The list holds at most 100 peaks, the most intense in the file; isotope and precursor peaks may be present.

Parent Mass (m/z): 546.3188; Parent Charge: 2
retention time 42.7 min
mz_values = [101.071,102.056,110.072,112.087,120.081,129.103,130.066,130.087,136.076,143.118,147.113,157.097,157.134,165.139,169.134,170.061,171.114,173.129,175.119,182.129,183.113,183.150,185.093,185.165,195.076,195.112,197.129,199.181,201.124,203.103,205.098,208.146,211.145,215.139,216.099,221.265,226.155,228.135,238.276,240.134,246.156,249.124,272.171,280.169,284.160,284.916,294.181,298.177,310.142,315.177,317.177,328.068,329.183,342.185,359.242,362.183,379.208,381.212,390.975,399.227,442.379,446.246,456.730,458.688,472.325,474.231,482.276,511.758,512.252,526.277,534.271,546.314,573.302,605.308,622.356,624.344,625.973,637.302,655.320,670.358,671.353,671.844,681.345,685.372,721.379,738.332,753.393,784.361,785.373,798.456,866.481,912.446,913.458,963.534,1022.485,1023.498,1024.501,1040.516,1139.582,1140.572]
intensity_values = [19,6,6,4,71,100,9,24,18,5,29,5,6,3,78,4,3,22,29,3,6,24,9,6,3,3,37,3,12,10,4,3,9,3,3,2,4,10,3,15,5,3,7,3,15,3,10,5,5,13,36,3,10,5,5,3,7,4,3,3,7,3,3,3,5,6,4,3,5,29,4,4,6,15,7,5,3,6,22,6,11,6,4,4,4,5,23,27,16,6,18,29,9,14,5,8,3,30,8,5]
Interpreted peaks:
147.113 → y1
294.181 → y2
622.356 → y5
753.393 → y6
866.481 → y7
963.534 → y8
482.276 → y8 2+
226.155 → b2
685.372 → b6
798.456 → b7
129.103 → y1-H2O
130.087 → y1-NH3
208.146 → b2-H2O
101.071 → Q immonium
120.081 → F immonium
ID: KPIMSQLFK
Probability correct: 0.99
Modifications: none | Explained intensity: 29% | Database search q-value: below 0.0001 | Observed mass: 1090.623 Da | Residues whose order the peaks leave open: S5-Q6
Likely interfering peptide: VPVTTVQKEEFGFR, 3+, precursor 546.30. Ions: y1 175.119, b2 197.129, y3 379.208, y4 526.277, y5 655.320, y6 784.361, y8 1040.516, y9 1139.582

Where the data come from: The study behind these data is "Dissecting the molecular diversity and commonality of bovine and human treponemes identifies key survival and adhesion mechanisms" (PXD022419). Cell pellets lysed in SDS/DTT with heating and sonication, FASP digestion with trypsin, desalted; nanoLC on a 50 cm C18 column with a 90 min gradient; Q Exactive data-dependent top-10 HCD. Experimental condition: material: cell pellet. Protein digestion was performed with trypsin. The instrument in this experiment was Q Exactive.